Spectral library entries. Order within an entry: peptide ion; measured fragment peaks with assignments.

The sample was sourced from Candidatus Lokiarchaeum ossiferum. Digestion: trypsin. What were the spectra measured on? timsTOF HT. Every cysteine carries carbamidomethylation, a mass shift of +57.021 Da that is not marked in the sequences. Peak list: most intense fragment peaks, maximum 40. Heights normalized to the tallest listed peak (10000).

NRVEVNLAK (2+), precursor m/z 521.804
[
218.144 (231)
254.124 (205) [b2-NH3]
317.666 (232)
331.232 (295) [y3]
342.214 (215)
356.690 (733) [b6^2+]
357.184 (302)
404.727 (357)
413.736 (535)
433.219 (197)
445.278 (582) [y4]
448.752 (242) [b8^2+]
486.225 (294)
499.261 (1777) [b4]
499.295 (231)
501.313 (325)
512.804 (209) [precursor-H2O^2+]
513.289 (853) [precursor-NH3^2+]
580.318 (339) [b5-H2O]
598.329 (2682) [b5]
646.361 (205)
673.396 (226) [y6]
675.313 (750)
712.342 (278)
712.375 (10000) [b6]
712.462 (230)
726.386 (208)
772.456 (1130) [y7]
788.388 (234)
797.464 (4010) [a7]
802.449 (572)
825.435 (196)
825.460 (4784) [b7]
868.509 (1530)
896.496 (4183) [b8]
898.487 (312)
902.424 (374)
913.520 (229)
914.503 (360)
914.528 (353)
]
Confidence in the match: 0.99

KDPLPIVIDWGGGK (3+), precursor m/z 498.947
[
261.157 (750) [y3]
295.219 (831)
318.183 (871) [y4]
320.177 (911)
328.177 (736)
341.184 (682) [b3]
357.684 (1547) [y7-H2O^2+]
393.280 (723)
407.306 (716)
423.968 (750)
492.566 (1539)
504.261 (1067) [y5]
515.241 (776)
543.241 (844)
548.280 (641)
551.314 (2019) [b5]
551.327 (1451)
569.251 (1182)
602.285 (871)
610.828 (1249)
619.282 (4517) [y6]
619.301 (716)
621.300 (884)
639.339 (3154)
663.838 (716)
664.400 (10000) [b6]
665.416 (905)
667.400 (662)
732.358 (1769)
732.374 (5005) [y7]
733.367 (2654)
734.802 (811)
737.355 (831)
763.459 (1539)
763.476 (1904) [b7]
763.488 (655)
764.504 (736)
831.440 (6333) [y8]
833.442 (688)
991.573 (763) [b9]
]
Confidence in the match: 0.99